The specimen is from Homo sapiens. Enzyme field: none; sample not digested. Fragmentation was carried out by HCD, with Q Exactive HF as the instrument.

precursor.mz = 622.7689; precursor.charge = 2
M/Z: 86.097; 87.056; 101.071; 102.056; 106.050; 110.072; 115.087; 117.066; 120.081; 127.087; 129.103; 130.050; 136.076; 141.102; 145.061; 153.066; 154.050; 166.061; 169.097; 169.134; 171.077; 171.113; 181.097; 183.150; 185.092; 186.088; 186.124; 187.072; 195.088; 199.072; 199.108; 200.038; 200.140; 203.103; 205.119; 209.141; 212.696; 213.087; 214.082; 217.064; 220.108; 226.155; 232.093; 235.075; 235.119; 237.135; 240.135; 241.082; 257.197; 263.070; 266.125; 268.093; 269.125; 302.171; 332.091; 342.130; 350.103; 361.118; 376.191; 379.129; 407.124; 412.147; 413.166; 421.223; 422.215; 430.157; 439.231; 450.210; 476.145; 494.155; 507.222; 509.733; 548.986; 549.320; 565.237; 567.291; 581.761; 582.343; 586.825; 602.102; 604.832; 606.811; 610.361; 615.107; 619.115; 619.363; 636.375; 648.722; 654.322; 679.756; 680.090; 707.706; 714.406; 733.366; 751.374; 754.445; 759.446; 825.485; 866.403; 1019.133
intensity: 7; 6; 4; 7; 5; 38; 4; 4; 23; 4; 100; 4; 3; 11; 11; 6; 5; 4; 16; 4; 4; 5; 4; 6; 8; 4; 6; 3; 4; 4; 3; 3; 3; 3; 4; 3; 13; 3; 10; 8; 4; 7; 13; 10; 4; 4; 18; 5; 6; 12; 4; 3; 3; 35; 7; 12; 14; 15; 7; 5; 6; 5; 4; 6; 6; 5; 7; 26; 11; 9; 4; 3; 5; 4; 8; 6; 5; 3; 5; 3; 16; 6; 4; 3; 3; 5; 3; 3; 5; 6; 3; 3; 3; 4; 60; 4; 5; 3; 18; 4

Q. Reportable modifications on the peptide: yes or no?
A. Yes, this peptide carries oxidation on M4.

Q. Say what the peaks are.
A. {"y2 +SV": 205.119, "y3 +P": 302.171, "y4 +H": 439.231, "y6 +GA": 567.291, "y7 +S": 654.322, "y8 +P": 751.374, "y8^2+": 376.191, "y9 +D": 866.403, "y10^2+ +M[Oxidation]": 507.222, "b2 +SG": 145.061, "b3 +S": 232.093, "b4 +M[Oxidation]": 379.129, "b5 +D": 494.155, "y4-18": 421.223, "y8-18": 733.366, "b3-18": 214.082, "b4-18": 361.118, "b5-64": 430.157, "b5-18": 476.145, "a2": 117.066, "int(GAH)": 266.125, "int(SM[Oxidation]D-18)": 332.091, "int(SM[Oxidation]D)": 350.103, "int(GSM[Oxidation]D)": 407.124, "int(PSGAH)": 450.210, "imm. H": 110.072}

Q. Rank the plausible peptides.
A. {"SGSM[Oxidation]DPSGAHPSV": "99%"}

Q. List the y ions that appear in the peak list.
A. y2, y3, y4, y6, y7, y8, y9 and y10.

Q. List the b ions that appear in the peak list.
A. b2, b3, b4 and b5.

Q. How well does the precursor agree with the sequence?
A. The deviation from the calculated m/z of 622.7642 is +7.5 ppm.

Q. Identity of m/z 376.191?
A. mz=376.191; ion=y8^2+; description=the last 8 residues (PSGAHPSV), charge 2+